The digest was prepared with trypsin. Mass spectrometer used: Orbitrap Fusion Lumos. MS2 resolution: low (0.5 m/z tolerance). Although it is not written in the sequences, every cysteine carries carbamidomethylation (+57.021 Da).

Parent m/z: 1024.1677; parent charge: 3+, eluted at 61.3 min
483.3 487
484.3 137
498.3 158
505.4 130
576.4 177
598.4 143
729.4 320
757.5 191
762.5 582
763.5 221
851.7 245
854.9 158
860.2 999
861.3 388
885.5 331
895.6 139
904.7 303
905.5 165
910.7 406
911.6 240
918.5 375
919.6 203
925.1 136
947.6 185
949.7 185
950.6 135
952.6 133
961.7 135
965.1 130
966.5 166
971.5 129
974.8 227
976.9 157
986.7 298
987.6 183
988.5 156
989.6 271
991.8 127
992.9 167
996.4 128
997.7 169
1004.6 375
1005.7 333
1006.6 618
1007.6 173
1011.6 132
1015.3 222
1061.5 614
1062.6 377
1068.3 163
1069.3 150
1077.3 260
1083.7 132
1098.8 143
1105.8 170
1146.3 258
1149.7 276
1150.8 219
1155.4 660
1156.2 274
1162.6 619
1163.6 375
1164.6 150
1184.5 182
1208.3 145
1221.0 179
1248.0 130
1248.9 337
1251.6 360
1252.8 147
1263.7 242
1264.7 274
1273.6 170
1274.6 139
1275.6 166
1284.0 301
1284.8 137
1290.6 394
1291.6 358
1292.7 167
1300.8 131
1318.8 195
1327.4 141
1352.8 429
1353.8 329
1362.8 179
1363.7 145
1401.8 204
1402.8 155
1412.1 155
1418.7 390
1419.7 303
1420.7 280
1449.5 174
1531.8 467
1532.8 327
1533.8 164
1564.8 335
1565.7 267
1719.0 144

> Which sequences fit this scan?
VTAVETQHGSIQTPCVVNCAGVWASSVGR [confident]

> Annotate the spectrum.
505.4 → y5
576.4 → y6
729.4 → b7
762.5 → y7
763.5 → y7 13C
854.9 → b16++
860.2 → y16++
904.7 → b17++
910.7 → y17++
918.5 → y9
919.6 → y9 13C
952.6 → b18-H2O++
961.7 → b18++
971.5 → y10-H2O
974.8 → y18++
989.6 → y10
1077.3 → b20++
1105.8 → b21++
1146.3 → b22-H2O++
1149.7 → y11
1150.8 → y11 13C
1155.4 → b22++
1248.0 → b23++
1251.6 → b12
1252.8 → b12 13C
1263.7 → y12
1284.0 → b24++
1327.4 → b25++
1352.8 → b13
1353.8 → b13 13C
1362.8 → y13
1363.7 → y13 13C
1719.0 → y16